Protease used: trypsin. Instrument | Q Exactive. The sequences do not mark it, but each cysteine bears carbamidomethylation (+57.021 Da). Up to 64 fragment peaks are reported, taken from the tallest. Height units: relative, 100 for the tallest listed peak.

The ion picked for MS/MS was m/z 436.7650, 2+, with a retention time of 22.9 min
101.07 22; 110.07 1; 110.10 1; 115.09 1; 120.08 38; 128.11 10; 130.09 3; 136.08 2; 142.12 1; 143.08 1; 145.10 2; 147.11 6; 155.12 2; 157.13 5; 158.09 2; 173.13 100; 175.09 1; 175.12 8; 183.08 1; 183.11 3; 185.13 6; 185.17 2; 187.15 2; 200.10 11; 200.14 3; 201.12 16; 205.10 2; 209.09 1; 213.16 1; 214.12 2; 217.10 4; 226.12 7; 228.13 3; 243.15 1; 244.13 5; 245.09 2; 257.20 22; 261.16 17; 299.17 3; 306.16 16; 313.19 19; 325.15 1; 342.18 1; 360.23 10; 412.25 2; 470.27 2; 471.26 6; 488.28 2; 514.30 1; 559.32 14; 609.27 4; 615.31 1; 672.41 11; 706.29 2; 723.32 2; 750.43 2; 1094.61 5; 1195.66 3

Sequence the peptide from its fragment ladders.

For precursor m/z 436.7650 and charge 2+: neutral mass 871.515 Da.

Stepping through the y ions from the C-terminus, beginning from water plus a proton (19.018):
y1 147.11: +128.09 = K
y2 261.16: +114.05 = N
y3 360.23: +99.07 = V
y4 488.28: +128.05 = Q
y5 559.32: +71.04 = A
y6 672.41: +113.09 = L/I
End of the y ladder to MH+: 200.11 = perhaps L/I + S, or T + V (order unknown)

Partial sequence: <gap 200.11>LAQVNK. L stands for leucine or isoleucine, which have the same mass.

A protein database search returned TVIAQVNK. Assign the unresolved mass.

- TV: calculated 200.116, observed 200.11
The peptide's calculated mass is 871.513 Da.

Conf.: almost certain
Fragment ions: y1 +K 147.11; y2 +N 261.16; y3 +V 360.23; y4 +Q 488.28; y5 +A 559.32; y6 +I 672.41; b2 +TV 201.12; y1-NH3 130.09; y2-H2O 243.15; y2-NH3 244.13; y4-H2O 470.27; y4-NH3 471.26; b2-H2O 183.11; a2 173.13; internal IA-CO 157.13; internal IA 185.13; internal VI-CO 185.17; internal AQ 200.10; internal QV-CO 200.14; internal VI 213.16; internal VN 214.12; internal QV 228.13; internal AQV 299.17; internal IAQ 313.19; internal QVN 342.18; internal VIAQ 412.25